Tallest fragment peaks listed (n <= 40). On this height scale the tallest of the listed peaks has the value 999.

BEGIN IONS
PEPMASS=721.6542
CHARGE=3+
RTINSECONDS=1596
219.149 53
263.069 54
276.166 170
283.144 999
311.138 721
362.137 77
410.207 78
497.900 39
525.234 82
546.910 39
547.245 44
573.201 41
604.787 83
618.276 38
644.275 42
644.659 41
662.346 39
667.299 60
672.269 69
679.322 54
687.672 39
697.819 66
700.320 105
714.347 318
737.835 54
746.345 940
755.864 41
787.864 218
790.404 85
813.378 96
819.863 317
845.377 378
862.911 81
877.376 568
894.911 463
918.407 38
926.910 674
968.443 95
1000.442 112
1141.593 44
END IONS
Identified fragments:
276.166 → y2
662.346 → y6
790.404 → y7
604.787 → y10^2
697.819 → y12^2
746.345 → y13^2
819.863 → y14^2
877.376 → y15^2
926.910 → y16^2
618.276 → y16^3
1000.442 → y17^2
667.299 → y17^3
311.138 → b2
410.207 → b3
525.234 → b4
672.269 → b5
714.347 → y13-64^2
737.835 → y13-17^2
787.864 → y14-64^2
845.377 → y15-64^2
894.911 → y16-64^2
968.443 → y17-64^2
283.144 → a2
644.275 → a5
700.320 → p-64^3
263.069 → int(DM[Oxidation])
362.137 → int(VDM[Oxidation])
First choice: YFVDM[Oxidation]PGEM[Oxidation]RDQGVTETR (0.99)
Mods: oxidation on M5 and oxidation on M9
Chemical formula: C90H139N25O33S2
Calculated monoisotopic mass: 2161.9409 Da
Precursor mass error: -0.0 ppm
Intensity explained: 91%
Bond coverage: 10 of 17
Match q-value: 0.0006
Neutral mass: 2161.941 Da
Residues the ladder does not order: G7-E8, M9-D11, G13-E16, T17-R18

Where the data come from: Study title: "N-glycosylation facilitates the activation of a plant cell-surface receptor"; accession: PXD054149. Sample origin: Arabidopsis thaliana. Sample details: material: seedlings, MIK2-HA gel band; genotype: 35S::MIK2-HA overexpression; time: 2 weeks; medium: 1/2 MS plates; extract: anti-HA immunoprecipitation, in-gel trypsin digest. The protease used was trypsin. Acquired on Orbitrap Fusion Lumos with HCD.